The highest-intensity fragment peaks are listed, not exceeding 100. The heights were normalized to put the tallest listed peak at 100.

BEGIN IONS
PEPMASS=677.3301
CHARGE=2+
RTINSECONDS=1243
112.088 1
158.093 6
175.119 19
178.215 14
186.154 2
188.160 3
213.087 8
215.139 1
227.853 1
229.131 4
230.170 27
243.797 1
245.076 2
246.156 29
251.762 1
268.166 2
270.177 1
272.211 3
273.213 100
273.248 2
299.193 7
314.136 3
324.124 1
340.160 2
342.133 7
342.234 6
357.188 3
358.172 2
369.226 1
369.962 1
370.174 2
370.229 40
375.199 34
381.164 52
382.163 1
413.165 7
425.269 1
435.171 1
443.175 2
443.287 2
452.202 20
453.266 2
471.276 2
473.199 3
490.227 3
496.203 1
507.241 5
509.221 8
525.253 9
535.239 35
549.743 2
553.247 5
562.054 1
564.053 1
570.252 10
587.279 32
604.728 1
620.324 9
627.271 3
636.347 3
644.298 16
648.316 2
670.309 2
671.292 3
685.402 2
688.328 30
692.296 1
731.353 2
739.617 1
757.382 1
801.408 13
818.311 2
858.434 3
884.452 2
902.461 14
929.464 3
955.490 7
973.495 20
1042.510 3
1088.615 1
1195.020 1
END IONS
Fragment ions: 175.119 is y1 +R, 246.156 is y2 +A, 375.199 is y3 +E, 490.227 is y4 +D, 587.279 is y5 +P, 688.328 is y6 +T, 801.408 is y7 +I, 902.461 is y8 +T, 973.495 is y9 +A, 381.164 is b1 +(+229.16)-C(+47.98), 452.202 is b2 +A, 553.247 is b3 +T, 158.093 is y1-NH3, 229.131 is y2-NH3, 357.188 is y3-H2O, 358.172 is y3-NH3, 473.199 is y4-NH3, 570.252 is y5-NH3, 670.309 is y6-H2O, 884.452 is y8-H2O, 955.490 is y9-H2O, 535.239 is b3-H2O, 525.253 is a3, 213.087 is PD internal, 215.139 is TI internal, 245.076 is DE internal, 314.136 is TPD internal, 342.133 is PDE internal, 413.165 is PDEA internal, 443.175 is TPDE internal, 112.088 is imm(R-NH3), 230.170 is tag ion
Top candidate: (+229.16)-C(+47.98)ATITPDEAR
ID confidence: 0.90
Molecular formula: C51[13C]4H93N14[15N]O22S
Calculated monoisotopic mass: 1352.6445 Da
Mass error: +0.9 ppm
Explained intensity: 60%
Bonds covered: 9 of 9
Stretches of unproven order: none

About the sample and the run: Organism(s): Mus musculus. Cleaved with trypsin. Setup: LTQ Orbitrap Elite, HCD.